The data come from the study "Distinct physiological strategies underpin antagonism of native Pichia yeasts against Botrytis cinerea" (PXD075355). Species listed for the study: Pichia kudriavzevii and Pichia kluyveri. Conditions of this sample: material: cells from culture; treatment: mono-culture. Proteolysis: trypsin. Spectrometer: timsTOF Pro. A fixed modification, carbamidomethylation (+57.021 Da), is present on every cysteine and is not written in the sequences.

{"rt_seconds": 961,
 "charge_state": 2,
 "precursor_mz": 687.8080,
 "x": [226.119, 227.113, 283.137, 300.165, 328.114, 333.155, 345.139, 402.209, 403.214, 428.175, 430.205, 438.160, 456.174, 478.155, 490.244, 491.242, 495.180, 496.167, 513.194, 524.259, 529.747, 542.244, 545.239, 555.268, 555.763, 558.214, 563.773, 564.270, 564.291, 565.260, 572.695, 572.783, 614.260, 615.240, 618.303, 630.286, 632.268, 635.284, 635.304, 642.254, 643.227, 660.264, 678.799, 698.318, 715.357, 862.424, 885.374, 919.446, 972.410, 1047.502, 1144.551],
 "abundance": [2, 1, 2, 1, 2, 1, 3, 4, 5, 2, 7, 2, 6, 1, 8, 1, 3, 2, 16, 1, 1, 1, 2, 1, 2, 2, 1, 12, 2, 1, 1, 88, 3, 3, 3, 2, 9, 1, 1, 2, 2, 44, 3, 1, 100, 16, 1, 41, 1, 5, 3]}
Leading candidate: DDPQGFPQSPMR - 99%
Mods: none
Elemental formula: C58H87N17O20S
Calculated mass: 1373.6034 Da
Bonds covered: 8 of 11
Peak annotations: 226.119 internal-PQ, 328.114 b3, 333.155 internal-QGF, 403.214 y3, 428.175 a4, 438.160 b4-H2O, 456.174 b4, 490.244 y4, 495.180 b5-H2O, 496.167 b5-NH3, 513.194 b5, 524.259 y9 2+, 563.773 y10-H2O 2+, 564.270 y10-NH3 2+, 572.783 y10 2+, 618.303 y5, 632.268 a6, 642.254 b6-H2O, 660.264 b6, 678.799 precursor-H2O 2+, 715.357 y6, 862.424 y7, 885.374 b8, 919.446 y8, 972.410 b9, 1047.502 y9, 1144.551 y10